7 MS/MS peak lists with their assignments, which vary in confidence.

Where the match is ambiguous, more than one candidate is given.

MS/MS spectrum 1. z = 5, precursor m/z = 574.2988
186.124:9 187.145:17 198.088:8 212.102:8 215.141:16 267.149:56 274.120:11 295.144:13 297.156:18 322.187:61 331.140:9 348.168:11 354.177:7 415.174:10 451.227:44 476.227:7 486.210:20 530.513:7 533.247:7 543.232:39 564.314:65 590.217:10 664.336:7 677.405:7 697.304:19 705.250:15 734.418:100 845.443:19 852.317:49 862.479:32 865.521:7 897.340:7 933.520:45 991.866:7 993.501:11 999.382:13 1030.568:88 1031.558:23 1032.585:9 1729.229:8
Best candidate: GGGGFGAGPGPGGLQSGQTIALPAQGLIEFR
Match probability: 90%
Mods: none
Mass error: -5.2 ppm
Explained intensity: 67%
Cleavages seen: 8 of 30
Source protein: Transcriptional regulator protein Pur-beta (PURB, Q96QR8)
Interpreted peaks:
186.124 9 unknown
187.145 17 int. TI-CO
198.088 8 unknown
212.102 8 int. GPG
215.141 16 int. TI
267.149 56 unknown
274.120 11 unknown
295.144 13 unknown
297.156 18 int. PAQ
322.187 61 y2
331.140 9 unknown
348.168 11 unknown
354.177 7 int. PAQG
415.174 10 b6-H2O
451.227 44 y3
476.227 7 unknown
486.210 20 b7-H2O
530.513 7 unknown
533.247 7 unknown
543.232 39 b8-H2O
564.314 65 y4
590.217 10 unknown
664.336 7 unknown
677.405 7 y5
697.304 19 b10-H2O
705.250 15 unknown
734.418 100 y6
845.443 19 y7-NH3
852.317 49 unknown
862.479 32 y7
865.521 7 unknown
897.340 7 unknown
933.520 45 y8
991.866 7 unknown
993.501 11 unknown
999.382 13 unknown
1030.568 88 y9
1031.558 23 unknown
1032.585 9 unknown
1729.229 8 unknown

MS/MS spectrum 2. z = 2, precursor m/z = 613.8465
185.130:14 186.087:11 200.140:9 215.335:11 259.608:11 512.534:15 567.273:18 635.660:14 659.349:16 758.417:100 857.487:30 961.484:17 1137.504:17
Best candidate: IANAVVQNLER
Match probability: 90%
Mods: none
Mass error: +0.5 ppm
Explained intensity: 61%
Cleavages seen: 4 of 10
Source protein: Serine/threonine-protein phosphatase 6 regulatory subunit 2 (PPP6R2, O75170)
Interpreted peaks:
185.130 14 b2
186.087 11 int. AN
200.140 9 unknown
215.335 11 unknown
259.608 11 unknown
512.534 15 unknown
567.273 18 unknown
635.660 14 unknown
659.349 16 y5
758.417 100 y6
857.487 30 y7
961.484 17 unknown
1137.504 17 unknown

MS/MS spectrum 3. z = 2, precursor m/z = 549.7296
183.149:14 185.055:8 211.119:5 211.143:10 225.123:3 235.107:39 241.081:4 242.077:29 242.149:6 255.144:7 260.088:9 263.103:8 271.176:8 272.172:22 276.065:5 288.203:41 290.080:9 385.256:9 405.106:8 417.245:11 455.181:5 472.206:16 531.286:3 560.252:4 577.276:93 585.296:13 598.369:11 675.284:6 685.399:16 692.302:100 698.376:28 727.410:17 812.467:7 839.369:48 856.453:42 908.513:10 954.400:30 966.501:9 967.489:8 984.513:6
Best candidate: GSDFDC[Carbamidomethyl]ELR
Match probability: 99%
Mods: carbamidomethylation on C6
Mass error: -0.1 ppm
Explained intensity: 61%
Cleavages seen: 6 of 8
Source protein: Heterogeneous nuclear ribonucleoprotein K (HNRNPK, P61978)
Interpreted peaks:
183.149 14 unknown
185.055 8 unknown
211.119 5 unknown
211.143 10 unknown
225.123 3 unknown
235.107 39 int. DF-CO
241.081 4 unknown
242.077 29 b3-H2O
242.149 6 unknown
255.144 7 unknown
260.088 9 b3
263.103 8 int. DF
271.176 8 y2-NH3
272.172 22 unknown
276.065 5 int. DC[Carbamidomethyl]
288.203 41 y2
290.080 9 int. C[Carbamidomethyl]E
385.256 9 unknown
405.106 8 int. DC[Carbamidomethyl]E
417.245 11 y3
455.181 5 unknown
472.206 16 unknown
531.286 3 unknown
560.252 4 y4-NH3
577.276 93 y4
585.296 13 unknown
598.369 11 unknown
675.284 6 unknown
685.399 16 unknown
692.302 100 y5
698.376 28 unknown
727.410 17 unknown
812.467 7 unknown
839.369 48 y6
856.453 42 unknown
908.513 10 unknown
954.400 30 y7
966.501 9 unknown
967.489 8 unknown
984.513 6 unknown

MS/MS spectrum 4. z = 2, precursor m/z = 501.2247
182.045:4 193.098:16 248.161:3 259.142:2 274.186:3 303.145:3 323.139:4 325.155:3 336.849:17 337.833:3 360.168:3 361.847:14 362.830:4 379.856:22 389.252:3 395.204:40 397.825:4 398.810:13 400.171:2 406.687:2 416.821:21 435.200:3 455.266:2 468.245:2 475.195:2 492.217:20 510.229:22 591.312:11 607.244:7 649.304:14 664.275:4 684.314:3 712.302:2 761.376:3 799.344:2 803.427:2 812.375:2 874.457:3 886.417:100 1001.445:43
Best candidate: DGYRDGYR
Match probability: 98%
Mods: none
Mass error: -1.4 ppm
Explained intensity: 60%
Cleavages seen: 4 of 7
Source protein: Eukaryotic translation initiation factor 4B (EIF4B, P23588)
Interpreted peaks:
182.045 4 unknown
193.098 16 unknown
248.161 3 unknown
259.142 2 unknown
274.186 3 unknown
303.145 3 unknown
323.139 4 unknown
325.155 3 y5-NH3++
336.849 17 unknown
337.833 3 unknown
360.168 3 unknown
361.847 14 unknown
362.830 4 unknown
379.856 22 unknown
389.252 3 unknown
395.204 40 y3
397.825 4 unknown
398.810 13 unknown
400.171 2 unknown
406.687 2 y6-NH3++
416.821 21 unknown
435.200 3 y7-NH3++
455.266 2 unknown
468.245 2 unknown
475.195 2 b4-NH3
492.217 20 b4
510.229 22 y4
591.312 11 unknown
607.244 7 b5
649.304 14 y5-NH3
664.275 4 b6
684.314 3 unknown
712.302 2 unknown
761.376 3 unknown
799.344 2 unknown
803.427 2 unknown
812.375 2 y6-NH3
874.457 3 unknown
886.417 100 y7
1001.445 43 precursor

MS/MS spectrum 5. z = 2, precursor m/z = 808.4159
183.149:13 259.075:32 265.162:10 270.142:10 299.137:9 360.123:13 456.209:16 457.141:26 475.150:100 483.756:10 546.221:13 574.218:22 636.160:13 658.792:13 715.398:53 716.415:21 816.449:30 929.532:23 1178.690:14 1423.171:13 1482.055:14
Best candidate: [Gln->pyro-Glu]-QM[Oxidation]TDVLLTPATDALK
Match probability: 99%
Mods: cyclisation to pyroglutamate on the N-terminus and oxidation on M2
Mass error: -0.1 ppm
Explained intensity: 70%
Cleavages seen: 7 of 14
Source protein: Nuclear pore complex protein Nup93 (NUP93, Q8N1F7)
Interpreted peaks:
183.149 13 unknown
259.075 32 b2
265.162 10 unknown
270.142 10 unknown
299.137 9 unknown
360.123 13 b3
456.209 16 int. PATDA
457.141 26 b4-H2O
475.150 100 b4
483.756 10 unknown
546.221 13 a5
574.218 22 b5
636.160 13 unknown
658.792 13 unknown
715.398 53 y7
716.415 21 unknown
816.449 30 y8
929.532 23 y9
1178.690 14 unknown
1423.171 13 unknown
1482.055 14 unknown

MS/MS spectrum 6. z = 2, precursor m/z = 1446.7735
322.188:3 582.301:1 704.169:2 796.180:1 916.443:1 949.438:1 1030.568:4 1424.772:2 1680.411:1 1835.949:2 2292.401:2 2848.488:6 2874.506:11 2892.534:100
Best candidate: [Gln->pyro-Glu]-QTVNRGPGLGSTQGQTIALPAQGLIEFR
Match probability: 60%
Interpreted peaks:
322.188 3 y2
582.301 1 b5
704.169 2 unknown
796.180 1 unknown
916.443 1 unknown
949.438 1 unknown
1030.568 4 y9
1424.772 2 unknown
1680.411 1 unknown
1835.949 2 unknown
2292.401 2 unknown
2848.488 6 unknown
2874.506 11 unknown
2892.534 100 precursor

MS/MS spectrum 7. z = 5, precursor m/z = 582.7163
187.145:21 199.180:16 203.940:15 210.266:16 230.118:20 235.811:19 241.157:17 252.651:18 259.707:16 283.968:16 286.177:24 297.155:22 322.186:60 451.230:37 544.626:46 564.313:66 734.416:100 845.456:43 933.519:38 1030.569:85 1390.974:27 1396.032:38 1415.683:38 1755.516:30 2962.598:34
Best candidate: QTVNRGPGLGSTQGQTIALPAQGLIEFR
Match probability: 90%
Mods: none
Mass error: -2.3 ppm
Explained intensity: 57%
Cleavages seen: 7 of 27
Source protein: Transcriptional activator protein Pur-alpha (PURA, Q00577)
Interpreted peaks:
187.145 21 unknown
199.180 16 unknown
203.940 15 unknown
210.266 16 unknown
230.118 20 b2
235.811 19 unknown
241.157 17 unknown
252.651 18 unknown
259.707 16 unknown
283.968 16 unknown
286.177 24 int. TIA
297.155 22 int. PAQ
322.186 60 y2
451.230 37 y3
544.626 46 unknown
564.313 66 y4
734.416 100 y6
845.456 43 y7-NH3
933.519 38 y8
1030.569 85 y9
1390.974 27 unknown
1396.032 38 unknown
1415.683 38 unknown
1755.516 30 unknown
2962.598 34 unknown

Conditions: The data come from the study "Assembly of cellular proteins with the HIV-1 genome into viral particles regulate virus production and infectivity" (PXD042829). Species sampled: Homo sapiens. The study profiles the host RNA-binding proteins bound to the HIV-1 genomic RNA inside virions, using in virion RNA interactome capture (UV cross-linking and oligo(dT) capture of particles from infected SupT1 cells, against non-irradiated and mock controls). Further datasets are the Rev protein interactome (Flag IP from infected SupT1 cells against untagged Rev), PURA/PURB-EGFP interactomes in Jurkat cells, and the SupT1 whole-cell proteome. Protein digestion was performed with trypsin. What were the spectra measured on? Q Exactive. Charge deconvolution was applied to those fragments whose charge was readable.